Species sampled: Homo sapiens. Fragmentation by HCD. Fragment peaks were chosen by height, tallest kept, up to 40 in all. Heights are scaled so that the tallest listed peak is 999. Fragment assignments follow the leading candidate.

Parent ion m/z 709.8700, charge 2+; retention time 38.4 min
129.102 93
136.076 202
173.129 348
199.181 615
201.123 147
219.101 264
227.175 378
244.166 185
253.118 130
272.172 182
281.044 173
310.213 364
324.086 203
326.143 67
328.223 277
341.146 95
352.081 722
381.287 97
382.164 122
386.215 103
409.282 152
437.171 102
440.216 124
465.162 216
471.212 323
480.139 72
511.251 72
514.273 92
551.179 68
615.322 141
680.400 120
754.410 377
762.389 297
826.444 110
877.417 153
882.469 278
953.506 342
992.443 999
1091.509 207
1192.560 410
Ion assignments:
272.172 → y2
386.215 → y3
514.273 → y4
615.322 → y5
762.389 → y6
877.417 → y7
992.443 → y8
1091.509 → y9
1192.560 → y10
227.175 → b2
328.223 → b3
310.213 → b3-H2O
409.282 → b4-H2O
199.181 → a2
173.129 → int. TV-CO
201.123 → int. TV
Shortlist: {"LITVN[+0.9840]DFTQNPR": 0.50, "IITVN[+0.9840]DFTQNPR": 0.50}
These differ only by I and L, which have the same mass.